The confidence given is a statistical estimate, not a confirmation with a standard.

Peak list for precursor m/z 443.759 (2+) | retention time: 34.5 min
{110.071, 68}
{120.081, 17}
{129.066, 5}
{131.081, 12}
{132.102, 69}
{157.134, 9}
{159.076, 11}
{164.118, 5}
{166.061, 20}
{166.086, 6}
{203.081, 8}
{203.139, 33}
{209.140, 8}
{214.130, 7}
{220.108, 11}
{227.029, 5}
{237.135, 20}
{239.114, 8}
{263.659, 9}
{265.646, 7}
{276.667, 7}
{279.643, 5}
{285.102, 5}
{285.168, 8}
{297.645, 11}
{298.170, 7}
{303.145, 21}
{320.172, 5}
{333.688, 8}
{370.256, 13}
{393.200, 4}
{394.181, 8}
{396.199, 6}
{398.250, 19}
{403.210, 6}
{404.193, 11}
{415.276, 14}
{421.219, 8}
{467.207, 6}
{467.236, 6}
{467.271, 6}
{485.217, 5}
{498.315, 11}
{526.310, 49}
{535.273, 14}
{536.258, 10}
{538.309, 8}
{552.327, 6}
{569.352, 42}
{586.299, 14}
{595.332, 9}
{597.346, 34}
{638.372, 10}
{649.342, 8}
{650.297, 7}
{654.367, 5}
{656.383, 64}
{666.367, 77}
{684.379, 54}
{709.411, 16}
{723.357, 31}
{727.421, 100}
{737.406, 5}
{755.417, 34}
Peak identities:
| m/z | ion |
|---|---|
| 132.102 | y1 +L |
| 203.139 | y2 +A |
| 214.130 | b2 +GR |
| 285.168 | b3 +A |
| 398.250 | b4 +L |
| 526.310 | b5 +Q |
| 263.659 | b5²⁺ |
| 597.346 | b6 +A |
| 684.379 | b7 +S |
| 755.417 | b8 +A |
| 666.367 | b7-H2O |
| 333.688 | b7-H2O²⁺ |
| 737.406 | b8-H2O |
| 370.256 | a4 |
| 498.315 | a5 |
| 569.352 | a6 |
| 656.383 | a7 |
| 727.421 | a8 |
Best hit: GRALQASAL 99%
Mods: none
Calculated mass: 885.5032 Da
Share of listed intensity explained: 56%
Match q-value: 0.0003
Order not fixed by the main ion series: G1-R2

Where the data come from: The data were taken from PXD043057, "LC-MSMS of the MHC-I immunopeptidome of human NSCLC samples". The sample comes from Homo sapiens. No protease was added before measurement. Spectra were acquired on orbitrap.